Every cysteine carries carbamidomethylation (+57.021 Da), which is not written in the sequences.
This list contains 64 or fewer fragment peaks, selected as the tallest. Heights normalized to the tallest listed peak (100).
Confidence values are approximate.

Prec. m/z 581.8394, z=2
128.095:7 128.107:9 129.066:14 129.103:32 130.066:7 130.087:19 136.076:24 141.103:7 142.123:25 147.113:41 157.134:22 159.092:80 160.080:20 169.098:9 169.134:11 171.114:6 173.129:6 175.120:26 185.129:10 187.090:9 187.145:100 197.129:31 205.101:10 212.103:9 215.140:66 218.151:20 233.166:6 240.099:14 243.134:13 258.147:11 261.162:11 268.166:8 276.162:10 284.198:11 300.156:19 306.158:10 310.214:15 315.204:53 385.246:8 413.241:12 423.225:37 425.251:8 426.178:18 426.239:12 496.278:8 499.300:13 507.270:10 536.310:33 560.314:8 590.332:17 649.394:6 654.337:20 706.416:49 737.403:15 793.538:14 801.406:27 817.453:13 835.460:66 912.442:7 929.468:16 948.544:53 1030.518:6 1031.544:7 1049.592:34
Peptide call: ITIEGILFEK (99%)
Modifications: none | Chemical formula: C55H91N11O16 | Calculated monoisotopic mass: 1161.6645 Da | Bonds covered: 8 of 9 | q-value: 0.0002 | Residues the ladder does not order: F8-E9
Annotated peaks: 147.113 [y(1)], 423.225 [y(3)], 536.310 [y(4)], 649.394 [y(5)], 706.416 [y(6)], 835.460 [y(7)], 948.544 [y(8)], 1049.592 [y(9)], 215.140 [b(2)], 129.103 [y(1)-H2O], 130.087 [y(1)-NH3], 258.147 [y(2)-H2O], 817.453 [y(7)-H2O], 197.129 [b(2)-H2O], 310.214 [b(3)-H2O], 496.278 [b(5)-H2O], 187.145 [a(2)], 171.114 [int GI], 233.166 [int LF-CO], 243.134 [int IE], 261.162 [int LF], 284.198 [int GIL], 300.156 [int IEG], 413.241 [int IEGI]

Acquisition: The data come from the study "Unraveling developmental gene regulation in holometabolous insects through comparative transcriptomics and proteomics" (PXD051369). The sample was sourced from Bombyx mori. Recorded for this sample: material: whole animal; time: pupa, day 3 post-pupation; stage: pupa. The digestion used trypsin. Which instrument and fragmentation? Orbitrap Exploris 480 and HCD.